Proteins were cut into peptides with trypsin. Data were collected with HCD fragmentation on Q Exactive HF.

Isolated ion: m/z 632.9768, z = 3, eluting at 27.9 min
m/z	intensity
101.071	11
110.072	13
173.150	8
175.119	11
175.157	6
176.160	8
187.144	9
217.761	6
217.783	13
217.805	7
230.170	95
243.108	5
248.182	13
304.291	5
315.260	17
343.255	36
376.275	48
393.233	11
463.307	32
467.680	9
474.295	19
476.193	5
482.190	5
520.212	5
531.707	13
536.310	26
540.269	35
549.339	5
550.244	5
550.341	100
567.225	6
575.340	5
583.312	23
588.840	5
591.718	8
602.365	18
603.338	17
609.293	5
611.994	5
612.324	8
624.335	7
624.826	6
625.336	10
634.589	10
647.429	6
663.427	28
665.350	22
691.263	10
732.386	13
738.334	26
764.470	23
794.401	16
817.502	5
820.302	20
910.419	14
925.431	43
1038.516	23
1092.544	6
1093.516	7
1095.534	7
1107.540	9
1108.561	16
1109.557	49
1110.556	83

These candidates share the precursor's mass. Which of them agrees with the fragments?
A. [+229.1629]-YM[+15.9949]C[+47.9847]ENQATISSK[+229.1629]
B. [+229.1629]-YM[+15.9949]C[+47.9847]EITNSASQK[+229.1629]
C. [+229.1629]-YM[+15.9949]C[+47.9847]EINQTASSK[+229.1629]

Option A: [+229.1629]-YM[+15.9949]C[+47.9847]ENQATISSK[+229.1629].

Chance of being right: 0.90
Peaks accounted for: 101.071 -> immonium Q | 230.170 -> intact tag | 376.275 -> y1 | 393.233 -> b1 | 463.307 -> y2 | 540.269 -> b2 | 550.341 -> y3 | 663.427 -> y4 | 691.263 -> b3 | 764.470 -> y5 | 817.502 -> y6-H2O | 820.302 -> b4